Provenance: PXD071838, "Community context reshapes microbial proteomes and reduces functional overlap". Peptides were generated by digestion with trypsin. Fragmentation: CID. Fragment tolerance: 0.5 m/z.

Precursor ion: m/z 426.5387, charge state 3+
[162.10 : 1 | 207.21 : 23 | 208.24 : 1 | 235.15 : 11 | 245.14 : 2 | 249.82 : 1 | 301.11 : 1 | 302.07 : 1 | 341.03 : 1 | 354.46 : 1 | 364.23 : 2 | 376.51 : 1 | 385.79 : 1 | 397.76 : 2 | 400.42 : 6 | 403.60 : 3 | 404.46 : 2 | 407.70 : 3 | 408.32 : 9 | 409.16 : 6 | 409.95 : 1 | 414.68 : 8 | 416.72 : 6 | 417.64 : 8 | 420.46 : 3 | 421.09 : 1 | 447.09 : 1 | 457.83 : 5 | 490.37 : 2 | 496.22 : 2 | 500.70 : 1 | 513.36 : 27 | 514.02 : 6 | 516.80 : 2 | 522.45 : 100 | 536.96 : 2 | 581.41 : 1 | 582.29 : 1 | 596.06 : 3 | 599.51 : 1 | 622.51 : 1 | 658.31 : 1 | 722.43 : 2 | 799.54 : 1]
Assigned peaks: 400.42: y7++, 457.83: y8++, 522.45: y9++, 596.06: y10++, 235.15: b2+, 364.23: b3+, 513.36: y9-H2O++, 207.21: a2+
Leading candidate: SFEDSIEHSVK
Confidence: 99%
Modified residues: none | Molecular formula: C55H84N14O21 | Theoretical neutral mass: 1276.5935 Da | Precursor mass error: +0.6 ppm | Explained intensity: 67% | From protein: Beta-galactosidase (SAMN02745229_03263, A0A1M6C3T4) | Species: Butyrivibrio fibrisolvens | Measured neutral mass: 1276.594 Da